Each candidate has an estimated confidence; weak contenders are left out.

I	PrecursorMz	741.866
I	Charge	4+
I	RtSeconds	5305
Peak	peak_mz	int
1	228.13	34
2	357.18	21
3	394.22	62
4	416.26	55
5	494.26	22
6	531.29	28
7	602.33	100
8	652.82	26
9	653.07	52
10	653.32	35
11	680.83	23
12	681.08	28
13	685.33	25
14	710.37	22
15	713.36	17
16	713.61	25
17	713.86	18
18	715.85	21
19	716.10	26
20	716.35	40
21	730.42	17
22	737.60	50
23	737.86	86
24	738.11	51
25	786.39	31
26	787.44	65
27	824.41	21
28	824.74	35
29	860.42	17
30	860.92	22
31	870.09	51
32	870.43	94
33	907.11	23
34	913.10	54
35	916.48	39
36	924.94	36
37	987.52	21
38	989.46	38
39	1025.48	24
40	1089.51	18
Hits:
#1 NLEHDIDNIREQLEEEAEGKADLQR (prob. 0.99)
PTMs: none
Chemical formula: C122H198N38O48
Theoretical neutral mass: 2963.4221 Da
Explained intensity: 82%
Protein's organism: Diaphorina citri
Labelled peaks: [(416.26, "y3 +LQR"), (531.29, "y4 +D"), (602.33, "y5 +A"), (730.42, "y6 +K"), (787.44, "y7 +G"), (394.22, "y7(2+)"), (916.48, "y8 +E"), (987.52, "y9 +A"), (494.26, "y9(2+)"), (824.41, "y21(3+)"), (870.09, "y22(3+) +H"), (652.82, "y22(4+)"), (913.10, "y23(3+) +E"), (713.36, "y24(4+) +L"), (228.13, "b2 +NL"), (357.18, "b3 +E"), (860.42, "b14(2+)"), (924.94, "b15(2+) +E"), (989.46, "b16(2+) +E"), (1089.51, "b18(2+) +AE"), (737.60, "parent-NH3(4+)"), (653.07, "y22(4+) iso1"), (653.32, "y22(4+) iso2"), (713.61, "y24(4+) iso1"), (713.86, "y24(4+) iso2"), (737.86, "parent-NH3(4+) iso1"), (738.11, "parent-NH3(4+) iso2"), (824.74, "y21(3+) iso1"), (860.92, "b14(2+) iso1"), (870.43, "y22(3+) iso1")]

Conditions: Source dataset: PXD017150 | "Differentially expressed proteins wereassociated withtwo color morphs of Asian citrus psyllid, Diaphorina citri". Derived from Diaphorina citri. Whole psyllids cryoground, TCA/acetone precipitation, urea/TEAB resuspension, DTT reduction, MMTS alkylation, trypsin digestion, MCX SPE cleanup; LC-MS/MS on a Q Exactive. The peptides result from digestion with trypsin. MS used: Q Exactive.